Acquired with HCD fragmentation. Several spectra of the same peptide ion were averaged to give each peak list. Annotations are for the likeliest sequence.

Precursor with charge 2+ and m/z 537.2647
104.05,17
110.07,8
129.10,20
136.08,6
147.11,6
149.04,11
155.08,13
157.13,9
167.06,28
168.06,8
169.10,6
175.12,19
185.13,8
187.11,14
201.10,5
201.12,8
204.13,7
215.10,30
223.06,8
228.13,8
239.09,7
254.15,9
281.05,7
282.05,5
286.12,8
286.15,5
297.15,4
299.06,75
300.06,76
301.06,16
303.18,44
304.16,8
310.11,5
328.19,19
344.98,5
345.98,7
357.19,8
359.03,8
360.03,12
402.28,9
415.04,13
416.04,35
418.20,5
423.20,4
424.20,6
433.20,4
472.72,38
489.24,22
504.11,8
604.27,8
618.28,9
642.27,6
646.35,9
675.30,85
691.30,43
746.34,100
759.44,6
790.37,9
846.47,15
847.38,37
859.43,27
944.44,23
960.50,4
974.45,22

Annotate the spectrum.
y1 175.12; a2 187.11; b2 215.10; y2-NH3 286.15; y2 303.18; b3 328.19; y4 489.24; y5 618.28; y6 675.30; y7 746.34; y8 859.43; y9 974.45

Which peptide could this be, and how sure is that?
VDIAGEGEQR (0.99)

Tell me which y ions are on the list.
y1, y2, y4, y5, y6, y7, y8 and y9.

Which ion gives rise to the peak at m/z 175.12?
The ion y1 accounts for m/z 175.12: the last residue (R), charge 1+.

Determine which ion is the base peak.
The ion y7 gives the peak at m/z 746.34; it corresponds to the last 7 residues (AGEGEQR), charge 1+.

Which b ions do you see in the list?
b2 and b3.